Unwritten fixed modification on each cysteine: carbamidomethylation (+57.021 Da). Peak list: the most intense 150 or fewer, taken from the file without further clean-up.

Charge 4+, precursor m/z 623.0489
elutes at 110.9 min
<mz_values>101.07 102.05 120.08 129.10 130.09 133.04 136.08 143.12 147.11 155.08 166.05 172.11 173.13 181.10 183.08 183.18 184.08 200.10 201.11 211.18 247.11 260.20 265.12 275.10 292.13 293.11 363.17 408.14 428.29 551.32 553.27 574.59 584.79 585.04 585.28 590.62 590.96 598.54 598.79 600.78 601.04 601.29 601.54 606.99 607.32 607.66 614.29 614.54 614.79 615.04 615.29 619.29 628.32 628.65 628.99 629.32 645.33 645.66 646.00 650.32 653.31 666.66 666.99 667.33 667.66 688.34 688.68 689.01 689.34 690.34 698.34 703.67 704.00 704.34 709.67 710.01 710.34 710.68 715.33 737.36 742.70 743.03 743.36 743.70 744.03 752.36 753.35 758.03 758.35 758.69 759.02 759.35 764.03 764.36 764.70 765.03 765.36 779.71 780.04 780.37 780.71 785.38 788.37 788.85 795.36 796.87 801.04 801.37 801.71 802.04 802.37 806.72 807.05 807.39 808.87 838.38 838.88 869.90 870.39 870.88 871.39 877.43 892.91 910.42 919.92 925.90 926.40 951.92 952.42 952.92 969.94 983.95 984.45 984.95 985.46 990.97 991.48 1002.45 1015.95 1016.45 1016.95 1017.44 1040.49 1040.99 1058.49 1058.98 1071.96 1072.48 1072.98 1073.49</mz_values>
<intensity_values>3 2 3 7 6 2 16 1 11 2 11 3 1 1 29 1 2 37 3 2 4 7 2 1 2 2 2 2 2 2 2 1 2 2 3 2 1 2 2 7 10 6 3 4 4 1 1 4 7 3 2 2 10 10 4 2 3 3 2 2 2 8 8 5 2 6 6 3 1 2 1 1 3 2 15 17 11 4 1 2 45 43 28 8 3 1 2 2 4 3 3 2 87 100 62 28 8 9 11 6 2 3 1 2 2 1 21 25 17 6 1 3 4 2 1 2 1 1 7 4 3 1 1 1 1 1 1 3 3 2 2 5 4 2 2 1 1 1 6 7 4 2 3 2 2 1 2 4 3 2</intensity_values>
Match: AQYEDIANRSRAEAESM(+15.99)YQIK [almost certain, 99%]
PTMs: oxidation on M17; Chemical formula: C104H165N31O38S; Matched intensity: 53%; Backbone bonds with an ion: 11 of 20; From protein: Keratin, type II cytoskeletal 8 (KRT8, P05787); Protein positions: 265-285; Protein's organism: Homo sapiens; Residues the ladder does not order: A7-A12, E13-E15, S16-M17, Y18-Q19
Peak labels: 101.07 (immonium Q), 102.05 (immonium E), 129.10 (y1-H2O), 130.09 (y1-NH3), 136.08 (immonium Y), 147.11 (y1), 172.11 (a2), 183.08 (b2-NH3), 184.08 (b2-NH3 iso1), 200.10 (b2), 201.11 (b2 iso1), 260.20 (y2), 265.12 (int(YE-CO)), 275.10 (int(YE-H2O)), 292.13 (int(QY)), 293.11 (int(YE)), 363.17 (b3), 408.14 (int(YED)), 551.32 (y4), 590.62 (y15 3+), 590.96 (y15 3+ iso1), 628.32 (y16 3+), 628.65 (y16 3+ iso1), 628.99 (y16 3+ iso2), 629.32 (y16 3+ iso3), 666.66 (y17 3+), 666.99 (y17 3+ iso1), 667.33 (y17 3+ iso2), 667.66 (y17 3+ iso3), 688.34 (b12 2+), 709.67 (y18 3+), 710.01 (y18 3+ iso1), 710.34 (y18 3+ iso2), 710.68 (y18 3+ iso3), 764.03 (y19 3+), 764.36 (y19 3+ iso1), 764.70 (y19 3+ iso2), 765.03 (y19 3+ iso3), 785.38 (y6), 806.72 (y20 3+), 807.05 (y20 3+ iso1), 807.39 (y20 3+ iso2), 990.97 (y17-NH3 2+), 991.48 (y17-NH3 2+ iso1)

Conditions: The origin of the sample is Homo sapiens. The sample: material: colorectal tissue, microdissected cells (FFPE); clinical group: normal mucosa. The peptides result from digestion with trypsin. The technique used to fragment the peptides was HCD.